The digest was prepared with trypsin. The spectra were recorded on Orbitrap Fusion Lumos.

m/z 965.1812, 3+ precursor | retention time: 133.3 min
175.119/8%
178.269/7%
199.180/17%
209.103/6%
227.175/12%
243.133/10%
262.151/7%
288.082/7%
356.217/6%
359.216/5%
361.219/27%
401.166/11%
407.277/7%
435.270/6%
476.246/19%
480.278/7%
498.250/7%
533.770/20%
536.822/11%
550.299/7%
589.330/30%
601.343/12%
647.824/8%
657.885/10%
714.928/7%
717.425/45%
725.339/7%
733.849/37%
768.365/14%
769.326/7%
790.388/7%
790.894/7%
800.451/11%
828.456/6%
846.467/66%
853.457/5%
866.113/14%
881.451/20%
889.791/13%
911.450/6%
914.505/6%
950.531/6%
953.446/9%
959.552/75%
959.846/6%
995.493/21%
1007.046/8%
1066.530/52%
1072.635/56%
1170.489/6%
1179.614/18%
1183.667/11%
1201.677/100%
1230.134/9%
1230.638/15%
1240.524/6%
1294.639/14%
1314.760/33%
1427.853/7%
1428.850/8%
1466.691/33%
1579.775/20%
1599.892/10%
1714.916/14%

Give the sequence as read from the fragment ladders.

The precursor, m/z 965.1812 with charge state 3+, has neutral mass 2892.522 Da.

Start at 19.018 (water plus a proton) and follow the y series from the C-terminus:
y1 175.119: +156.101 = R
y2 262.151: +87.032 = S
y3 361.219: +99.068 = V
y4 476.246: +115.027 = D
y5 589.330: +113.084 = L/I
y6 717.425: +128.095 = K
y7 846.467: +129.042 = E
y8 959.552: +113.085 = L/I
y9 1072.635: +113.083 = L/I
y10 1201.677: +129.042 = E
y11 1314.760: +113.083 = L/I
y12 1427.853: +113.093 = L/I
y14 1599.892: +172.039 = tentatively D + G, order unknown
y15 1714.916: +115.024 = D
Gap from the last y ion to MH+: 1178.61 = a gap of unknown composition

b series read N-terminus first; origin at a proton (1.007):
b2 227.175: +226.168 = tentatively L/I + L/I
b4 435.270: +208.095 = tentatively A + H, order unknown
b5 550.299: +115.029 = D
b? 768.365: +218.066 = tentatively A + M(+15.99), or M + S, order unknown
b? 881.451: +113.086 = L/I
b? 995.493: +114.042 = N
b? 1066.530: +71.037 = A
b? 1179.614: +113.084 = L/I
b? 1294.639: +115.025 = D
b? 1466.691: +172.052 = tentatively D + G, order unknown
b? 1579.775: +113.084 = L/I

Putting the steps together: [226.168 Da][208.095 Da]D[218.066 Da]LNALD[172.052 Da]LLELLEKLDVSR. This is not a full sequence. Read L as L or I.

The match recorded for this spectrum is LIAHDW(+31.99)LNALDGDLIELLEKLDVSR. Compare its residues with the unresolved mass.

226.168: LI, 226.168 by calculation
208.095: AH, 208.096 by calculation
218.066: W(+31.99), 218.069 by calculation
172.052: GD, 172.048 by calculation
Calculated mass 2892.523 Da; observed 2892.522 Da.

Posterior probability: 0.90
Peak assignments:
y1	175.119
y2	262.151
y3	361.219
y4	476.246
y5	589.330
y6	717.425
y6²⁺	359.216
y7	846.467
y8	959.552
y8²⁺	480.278
y9	1072.635
y9²⁺	536.822
y10	1201.677
y10²⁺	601.343
y11	1314.760
y11²⁺	657.885
y12	1427.853
y14	1599.892
y14²⁺	800.451
y15	1714.916
y16²⁺	914.505
y18²⁺	1007.046
y21²⁺	1230.134
y22³⁺	866.113
y23³⁺	889.791
b2	227.175
b4	435.270
b5	550.299
b6	768.365
b7	881.451
b8	995.493
b8²⁺	498.250
b9	1066.530
b9²⁺	533.770
b10	1179.614
b11	1294.639
b11²⁺	647.824
b13	1466.691
b13²⁺	733.849
b14	1579.775
b14²⁺	790.388
b16²⁺	911.450
y7-H2O	828.456
y10-H2O	1183.667
b13-NH3²⁺	725.339
a2	199.180
a4	407.277
a7	853.457
internal-AH	209.103
internal-IE	243.133
internal-DGD	288.082
internal-LIE	356.217
internal-LDGD	401.166
b14²⁺+i	790.894
y21²⁺+i	1230.638
y12+i	1428.850